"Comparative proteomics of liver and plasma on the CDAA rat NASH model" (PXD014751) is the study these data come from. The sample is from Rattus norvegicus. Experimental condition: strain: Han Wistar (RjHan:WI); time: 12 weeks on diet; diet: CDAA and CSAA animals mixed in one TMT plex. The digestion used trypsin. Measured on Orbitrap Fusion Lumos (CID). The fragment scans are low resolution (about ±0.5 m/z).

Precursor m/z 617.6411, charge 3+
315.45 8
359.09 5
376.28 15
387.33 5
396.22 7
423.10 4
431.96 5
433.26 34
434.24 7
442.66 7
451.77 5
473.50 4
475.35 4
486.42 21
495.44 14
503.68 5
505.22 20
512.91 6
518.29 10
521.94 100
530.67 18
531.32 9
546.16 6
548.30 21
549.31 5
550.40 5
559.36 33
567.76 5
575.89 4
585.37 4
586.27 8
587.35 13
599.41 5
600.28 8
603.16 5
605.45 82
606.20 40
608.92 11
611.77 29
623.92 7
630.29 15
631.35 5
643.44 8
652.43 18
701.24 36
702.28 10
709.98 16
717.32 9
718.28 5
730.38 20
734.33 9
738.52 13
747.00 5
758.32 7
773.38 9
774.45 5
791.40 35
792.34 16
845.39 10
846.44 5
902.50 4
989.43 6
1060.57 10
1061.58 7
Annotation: 376.28 y1 | 433.26 y2 | 548.30 y3 | 605.45 y4 | 734.33 y5 | 791.40 y6 | 396.22 y6++ | 475.35 y8++ | 503.68 y9++ | 575.89 y11++ | 747.00 y15++ | 630.29 b4 | 758.32 b6 | 845.39 b7 | 902.50 b8 | 451.77 b8++ | 989.43 b9 | 495.44 b9++ | 1060.57 b10 | 530.67 b10++ | 623.92 b12++ | 652.43 b13++ | 709.98 b14++ | 587.35 y4-H2O | 717.32 y5-NH3 | 773.38 y6-H2O | 442.66 b8-H2O++ | 486.42 b9-H2O++ | 521.94 b10-H2O++ | 643.44 b13-H2O++ | 730.38 a6 | 531.32 a3 or y3-NH3 | 559.36 b11++ or b3 | 701.24 b5 or b14-H2O++ | 738.52 b15++ or y15-NH3++ | 434.24 y2 M+1 | 549.31 y3 M+1 | 631.35 b4 M+1 | 718.28 y5-NH3 M+1 | 792.34 y6 M+1 | 846.44 b7 M+1 | 1061.58 b10 M+1
Suggested sequence: [TMT6plex]-EEAAAGSGSAGEGDGK[TMT6plex], probability 99%
Modifications: a TMT 6/10/11-plex tag on the N-terminus and a TMT 6/10/11-plex tag on K16
Elemental formula: C69[13C]8H125N19[15N]2O31
Calculated mass: 1849.9059 Da
Intensity explained: 76%
Bonds covered: 13 of 15
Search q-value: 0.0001
Protein: 26S proteasome non-ATPase regulatory subunit 3 (Psmd3, A6HIT6)
Order not fixed by the main ion series: E2-A4